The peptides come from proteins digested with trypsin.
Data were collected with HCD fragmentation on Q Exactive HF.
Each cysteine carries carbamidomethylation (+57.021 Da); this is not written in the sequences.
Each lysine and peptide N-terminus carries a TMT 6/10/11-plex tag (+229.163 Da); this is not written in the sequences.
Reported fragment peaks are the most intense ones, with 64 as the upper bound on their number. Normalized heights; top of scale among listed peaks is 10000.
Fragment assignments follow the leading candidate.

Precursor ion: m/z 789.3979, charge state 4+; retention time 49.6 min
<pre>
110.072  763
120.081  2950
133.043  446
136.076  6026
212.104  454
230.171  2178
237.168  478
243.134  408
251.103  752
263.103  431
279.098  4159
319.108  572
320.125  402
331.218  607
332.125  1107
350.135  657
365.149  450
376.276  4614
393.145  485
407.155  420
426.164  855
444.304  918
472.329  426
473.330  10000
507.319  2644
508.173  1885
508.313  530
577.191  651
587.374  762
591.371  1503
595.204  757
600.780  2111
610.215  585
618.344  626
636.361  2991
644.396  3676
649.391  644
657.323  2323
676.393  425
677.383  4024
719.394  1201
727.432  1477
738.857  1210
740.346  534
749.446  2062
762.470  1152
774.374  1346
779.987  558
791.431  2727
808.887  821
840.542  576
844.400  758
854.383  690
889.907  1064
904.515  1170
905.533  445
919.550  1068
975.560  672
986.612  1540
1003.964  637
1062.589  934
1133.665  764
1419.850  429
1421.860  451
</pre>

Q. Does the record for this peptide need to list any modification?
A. Yes. Reportable: deamidation on N4.

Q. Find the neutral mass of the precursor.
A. Neutral mass = 4 × (m/z − 1.00728) = 3153.562 Da.

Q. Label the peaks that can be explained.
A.
- 376.276: y1
- 507.319: y2
- 636.361: y3
- 749.446: y4
- 919.550: y6
- 331.218: b1
- 600.780: b9^2
- 657.323: b10^2
- 738.857: b11^2
- 774.374: b12^2
- 854.383: b13^2
- 889.907: b14^2
- 1003.964: b16^2
- 618.344: y3-18
- 110.072: imm. H
- 133.043: imm. C(cam)
- 136.076: imm. Y
- 230.171: cleaved tag

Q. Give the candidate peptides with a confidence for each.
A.
* TATN[+0.9840]GHCIDIYACALDQTGLLEMK [90%]

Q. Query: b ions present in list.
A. b1, b9, b10, b11, b12, b13, b14 and b16.

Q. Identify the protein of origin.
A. Protein transport protein SEC23 (Sec23b, A0A8I5ZKS5), residues 340 to 363; the same sequence is also encoded elsewhere (other genes: 1).

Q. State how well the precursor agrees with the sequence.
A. m/z (calc) = 789.3960; error = +2.4 ppm.